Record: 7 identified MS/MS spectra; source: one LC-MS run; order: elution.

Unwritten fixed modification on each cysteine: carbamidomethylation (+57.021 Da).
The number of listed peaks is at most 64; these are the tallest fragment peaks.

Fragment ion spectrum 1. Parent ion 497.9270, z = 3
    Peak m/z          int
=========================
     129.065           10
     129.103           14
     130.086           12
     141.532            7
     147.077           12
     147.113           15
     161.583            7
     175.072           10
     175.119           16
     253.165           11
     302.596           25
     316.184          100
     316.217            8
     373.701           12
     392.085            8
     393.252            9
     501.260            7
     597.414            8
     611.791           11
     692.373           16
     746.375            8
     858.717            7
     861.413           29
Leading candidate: IREAFEDGRGSVR (highly likely)
Peak annotations:
- y_1, 175.119
- b_2-NH3, 253.165
- y_6++, 316.184
- b_6++, 373.701
- y_11++, 611.791
- b_6, 746.375
- b_7, 861.413

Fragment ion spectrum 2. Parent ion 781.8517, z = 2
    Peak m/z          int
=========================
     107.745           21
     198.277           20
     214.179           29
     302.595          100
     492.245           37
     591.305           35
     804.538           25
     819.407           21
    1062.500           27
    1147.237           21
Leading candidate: GGAGEENEDLVTESR (highly likely)
Peak annotations:
- y_4, 492.245
- y_5, 591.305
- y_7, 819.407
- y_9, 1062.500

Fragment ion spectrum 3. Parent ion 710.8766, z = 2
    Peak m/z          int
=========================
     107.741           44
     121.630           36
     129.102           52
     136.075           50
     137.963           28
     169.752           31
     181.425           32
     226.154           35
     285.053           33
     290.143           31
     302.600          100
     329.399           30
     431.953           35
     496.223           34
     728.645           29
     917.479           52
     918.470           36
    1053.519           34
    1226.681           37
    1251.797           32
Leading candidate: KPAAFISTISDDR (highly likely)
Peak annotations:
- b_2, 226.154
- y_2, 290.143
- y_9, 1053.519

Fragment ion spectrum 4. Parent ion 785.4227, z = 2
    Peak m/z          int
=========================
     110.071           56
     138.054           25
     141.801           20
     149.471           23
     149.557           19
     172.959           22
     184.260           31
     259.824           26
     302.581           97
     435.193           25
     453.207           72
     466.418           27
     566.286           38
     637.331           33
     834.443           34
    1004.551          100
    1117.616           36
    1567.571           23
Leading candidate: DLSHIAVTFGRPEK (highly likely)
Peak annotations:
- imm H, 110.071
- b_4-H2O, 435.193
- b_4, 453.207
- b_5, 566.286
- b_6, 637.331
- y_7, 834.443
- y_9, 1004.551
- y_10, 1117.616

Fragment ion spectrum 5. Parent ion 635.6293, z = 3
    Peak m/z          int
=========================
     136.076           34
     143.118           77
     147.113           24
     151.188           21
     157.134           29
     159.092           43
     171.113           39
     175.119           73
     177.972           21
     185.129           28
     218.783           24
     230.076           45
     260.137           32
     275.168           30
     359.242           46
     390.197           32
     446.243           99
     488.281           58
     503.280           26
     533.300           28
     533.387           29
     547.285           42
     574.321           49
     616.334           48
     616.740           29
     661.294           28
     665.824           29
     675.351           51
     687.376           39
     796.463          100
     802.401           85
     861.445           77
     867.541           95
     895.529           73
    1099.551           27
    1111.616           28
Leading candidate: DNATTPEDSLDTAALDQK (highly likely)
Peak annotations:
- y_1, 147.113
- b_2, 230.076
- y_2, 275.168
- y_3, 390.197
- y_4, 503.280
- y_5, 574.321
- y_8, 861.445

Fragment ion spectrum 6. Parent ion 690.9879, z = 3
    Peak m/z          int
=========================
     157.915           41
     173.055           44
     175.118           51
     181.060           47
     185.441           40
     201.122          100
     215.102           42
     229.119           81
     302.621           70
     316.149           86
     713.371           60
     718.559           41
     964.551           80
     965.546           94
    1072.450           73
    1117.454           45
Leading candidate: EVVVDEISQDEDYEVFR (highly likely)
Peak annotations:
- y_1, 175.118
- a_2, 201.122
- b_2, 229.119
- y_5, 713.371
- y_8, 1072.450

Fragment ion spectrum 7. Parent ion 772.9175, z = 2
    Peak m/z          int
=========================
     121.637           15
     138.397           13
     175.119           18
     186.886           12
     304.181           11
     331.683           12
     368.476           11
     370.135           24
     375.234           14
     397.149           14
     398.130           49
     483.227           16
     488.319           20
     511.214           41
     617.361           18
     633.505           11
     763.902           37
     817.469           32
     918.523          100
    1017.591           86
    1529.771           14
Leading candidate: QGDNLVTTVELSLR (almost certain)
Peak annotations:
- y_1, 175.119
- y_3, 375.234
- b_4-H2O, 397.149
- b_4-NH3, 398.130
- y_4, 488.319
- b_5-NH3, 511.214
- y_5, 617.361
- y_7, 817.469
- y_8, 918.523
- y_9, 1017.591

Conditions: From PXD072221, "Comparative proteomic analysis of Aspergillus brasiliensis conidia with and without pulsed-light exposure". The sample was obtained from Aspergillus brasiliensis CBS 101740. The sample: strain: CBS 101740; material: conidia; treatment: untreated control; dose: 0 J/cm2. The peptides come from proteins digested with trypsin. MS instrument: Q Exactive HF.